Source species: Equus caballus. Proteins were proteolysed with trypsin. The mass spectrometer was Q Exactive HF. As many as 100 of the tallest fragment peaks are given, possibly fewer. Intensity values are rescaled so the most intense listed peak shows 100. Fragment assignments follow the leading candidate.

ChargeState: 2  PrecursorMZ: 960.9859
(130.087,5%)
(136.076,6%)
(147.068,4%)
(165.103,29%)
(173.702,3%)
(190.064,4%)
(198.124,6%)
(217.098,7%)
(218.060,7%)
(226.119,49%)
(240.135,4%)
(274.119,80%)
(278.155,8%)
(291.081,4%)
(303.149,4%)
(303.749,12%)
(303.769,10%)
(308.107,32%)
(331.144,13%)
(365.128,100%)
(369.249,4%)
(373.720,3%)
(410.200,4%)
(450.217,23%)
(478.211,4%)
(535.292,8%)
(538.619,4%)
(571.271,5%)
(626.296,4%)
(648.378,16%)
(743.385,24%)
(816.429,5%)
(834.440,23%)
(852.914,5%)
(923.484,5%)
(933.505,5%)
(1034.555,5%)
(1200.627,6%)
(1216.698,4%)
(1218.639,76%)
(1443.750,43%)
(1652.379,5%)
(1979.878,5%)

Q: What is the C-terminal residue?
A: That is lysine (K).

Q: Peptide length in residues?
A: Number of residues: 18.

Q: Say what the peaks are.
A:
y2: 278.155
y5: 535.292
y6: 648.378
y8: 834.440
y9: 933.505
y10: 1034.555
y12: 1218.639
y14: 1443.750
b2: 308.107
b3: 365.128
b4: 478.211
y1-NH3: 130.087
y8-H2O: 816.429
y12-H2O: 1200.627
a4: 450.217
internal-C[Carbamidomethyl]G-CO: 190.064
internal-PQ-CO: 198.124
internal-C[Carbamidomethyl]G: 218.060
internal-PQ: 226.119
internal-C[Carbamidomethyl]GL: 331.144
internal-PSTVGE: 571.271

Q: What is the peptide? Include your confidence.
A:
* FC[Carbamidomethyl]GLPQPSTVGELGTVMK | 0.99

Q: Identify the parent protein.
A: Myeloperoxidase (MPO, F7BZ88), residues 579 to 596.